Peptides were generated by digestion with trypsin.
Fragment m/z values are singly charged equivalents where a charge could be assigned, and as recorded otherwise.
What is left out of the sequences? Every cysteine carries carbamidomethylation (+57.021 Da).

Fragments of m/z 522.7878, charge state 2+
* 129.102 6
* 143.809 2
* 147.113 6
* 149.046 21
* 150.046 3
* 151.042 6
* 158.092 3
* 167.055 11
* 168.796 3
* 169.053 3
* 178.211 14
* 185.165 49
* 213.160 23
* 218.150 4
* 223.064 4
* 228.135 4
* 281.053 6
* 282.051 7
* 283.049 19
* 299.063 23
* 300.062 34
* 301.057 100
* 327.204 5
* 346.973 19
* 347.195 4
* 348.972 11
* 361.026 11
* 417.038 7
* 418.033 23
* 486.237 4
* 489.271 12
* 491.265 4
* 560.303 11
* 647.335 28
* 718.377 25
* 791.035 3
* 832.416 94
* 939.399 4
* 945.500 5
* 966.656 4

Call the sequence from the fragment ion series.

Precursor record: m/z 522.7878 | charge 2+ | neutral mass 1043.561 Da.

y-ion ladder, read starting at the C-terminus, from H2O plus a proton (19.018):
y1 147.113: +128.095 = K
y2 218.150: +71.037 = A
y3 347.195: +129.045 = E
y5 489.271: +142.076 = perhaps A + A
y6 560.303: +71.032 = A
y7 647.335: +87.032 = S
y8 718.377: +71.042 = A
y9 832.416: +114.039 = N
y10 945.500: +113.084 = L/I
From the last y ion to the intact peptide (MH+): 99.07 = V

b ladder (N-terminus first), start = proton (1.007):
b2 213.160: +212.153 = a mass that would fit L/I + V
b3 327.204: +114.044 = N

So far the sequence reads VLNASA[142.076 Da]EAK, with masses in place of the unread parts. I and L are not distinguished.

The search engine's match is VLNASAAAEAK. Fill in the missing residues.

142.076: AA, 142.074 by calculation
Peptide mass: 1043.561 Da (calculated).

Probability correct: 0.99
Ion assignments: y(9) (832.416), a(2) (185.165), y(7) (647.335), y(8) (718.377), b(2) (213.160), y(5) (489.271), y(6) (560.303), y(1)-H2O (129.102), y(1) (147.113), b(3) (327.204), y(10) (945.500), y(3) (347.195), internal LN (228.135), y(2) (218.150)